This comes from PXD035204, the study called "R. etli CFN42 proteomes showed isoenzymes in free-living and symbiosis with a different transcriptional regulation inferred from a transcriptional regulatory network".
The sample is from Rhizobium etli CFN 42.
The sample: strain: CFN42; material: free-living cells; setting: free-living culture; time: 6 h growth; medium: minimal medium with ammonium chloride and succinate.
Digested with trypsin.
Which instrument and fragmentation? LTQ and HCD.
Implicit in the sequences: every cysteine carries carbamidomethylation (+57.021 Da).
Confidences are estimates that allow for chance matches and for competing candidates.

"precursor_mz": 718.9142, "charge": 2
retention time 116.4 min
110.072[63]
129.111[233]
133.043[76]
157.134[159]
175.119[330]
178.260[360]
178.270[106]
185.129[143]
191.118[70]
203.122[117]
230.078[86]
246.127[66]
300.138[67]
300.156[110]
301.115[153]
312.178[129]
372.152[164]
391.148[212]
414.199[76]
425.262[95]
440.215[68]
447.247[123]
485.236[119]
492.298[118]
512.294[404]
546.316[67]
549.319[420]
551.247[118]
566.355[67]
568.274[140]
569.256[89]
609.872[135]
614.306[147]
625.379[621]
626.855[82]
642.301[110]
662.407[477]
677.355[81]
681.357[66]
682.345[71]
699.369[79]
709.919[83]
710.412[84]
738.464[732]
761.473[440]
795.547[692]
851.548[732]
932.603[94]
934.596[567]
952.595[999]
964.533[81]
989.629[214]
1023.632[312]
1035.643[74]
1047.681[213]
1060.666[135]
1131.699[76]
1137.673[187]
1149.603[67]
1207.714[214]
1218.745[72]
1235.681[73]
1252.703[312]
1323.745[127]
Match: IADNATLILSLHR (confidence 0.99)
Modifications: none; Chemical formula: C63H109N19O19; Precursor mass error: -0.6 ppm; Share of listed intensity explained: 51%; Cleavages seen: 12 of 12; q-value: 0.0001; Protein: Adenylosuccinate synthetase (purA, Q2K4X9); Species: Rhizobium etli; Observed mass: 1435.814 Da; Order not shown by the fragments: none
Interpreted peaks:
  110.072 Imm-H
  157.134 a2
  175.119 y1
  185.129 b2
  230.078 internal-DN
  300.156 b3
  301.115 internal-ADN
  312.178 y2
  372.152 internal-ADNA
  414.199 b4
  425.262 y3
  485.236 b5
  512.294 y4
  568.274 b6-H2O
  569.256 b6-NH3
  625.379 y5
  626.855 y11^2+
  681.357 b7-H2O
  682.345 b7-NH3
  699.369 b7
  738.464 y6
  851.548 y7
  952.595 y8
  1023.632 y9
  1137.673 y10
  1235.681 y11-NH3
  1252.703 y11
  1323.745 y12